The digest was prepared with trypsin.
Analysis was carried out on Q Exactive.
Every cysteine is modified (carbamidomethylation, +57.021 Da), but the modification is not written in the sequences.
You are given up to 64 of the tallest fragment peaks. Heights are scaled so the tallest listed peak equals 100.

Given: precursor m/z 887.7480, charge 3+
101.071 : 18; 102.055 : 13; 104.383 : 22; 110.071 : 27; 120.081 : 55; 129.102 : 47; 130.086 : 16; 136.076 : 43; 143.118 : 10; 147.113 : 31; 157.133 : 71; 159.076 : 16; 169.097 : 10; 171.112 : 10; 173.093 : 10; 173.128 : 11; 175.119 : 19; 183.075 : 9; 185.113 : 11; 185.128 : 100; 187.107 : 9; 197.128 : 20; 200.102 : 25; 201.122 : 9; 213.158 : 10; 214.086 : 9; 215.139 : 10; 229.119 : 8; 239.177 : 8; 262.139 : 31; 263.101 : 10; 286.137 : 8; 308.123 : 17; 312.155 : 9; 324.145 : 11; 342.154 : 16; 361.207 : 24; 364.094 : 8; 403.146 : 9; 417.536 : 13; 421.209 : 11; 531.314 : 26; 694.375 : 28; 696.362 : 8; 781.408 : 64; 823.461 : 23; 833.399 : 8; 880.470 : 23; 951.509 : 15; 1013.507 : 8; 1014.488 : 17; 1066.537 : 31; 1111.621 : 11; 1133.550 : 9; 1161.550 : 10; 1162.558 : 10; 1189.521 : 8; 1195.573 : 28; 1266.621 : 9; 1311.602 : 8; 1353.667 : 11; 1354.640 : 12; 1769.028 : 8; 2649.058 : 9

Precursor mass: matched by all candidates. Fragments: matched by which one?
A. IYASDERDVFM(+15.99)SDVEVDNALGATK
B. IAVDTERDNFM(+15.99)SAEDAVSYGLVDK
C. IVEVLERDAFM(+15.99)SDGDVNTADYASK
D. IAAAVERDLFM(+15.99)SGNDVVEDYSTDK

Candidate B, IAVDTERDNFM(+15.99)SAEDAVSYGLVDK. Matched b and y ions stand at 1 for A, 16 for B, 2 for C and 3 for D.

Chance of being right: 0.99
Ion assignments: 147.113 [y1] | 262.139 [y2] | 361.207 [y3] | 531.314 [y5] | 694.375 [y6] | 781.408 [y7] | 880.470 [y8] | 951.509 [y9] | 1066.537 [y10] | 1195.573 [y11] | 1266.621 [y12] | 1353.667 [y13] | 1189.521 [y21^2] | 185.128 [b2] | 1014.488 [b9] | 1161.550 [b10] | 129.102 [y1-18] | 130.086 [y1-17] | 157.133 [a2] | 1133.550 [a10] | 143.118 [int(AV-28)] | 159.076 [int(SA)] | 169.097 [int(VS-18)] | 171.112 [int(AV)] | 187.107 [int(VS)] | 213.158 [int(LV)] | 286.137 [int(AVD)] | 308.123 [int(SYG)] | 403.146 [int(SAED)] | 421.209 [int(AVSY)] | 102.055 [Imm-E] | 120.081 [Imm-F] | 136.076 [Imm-Y] | 1162.558 [b10 iso1]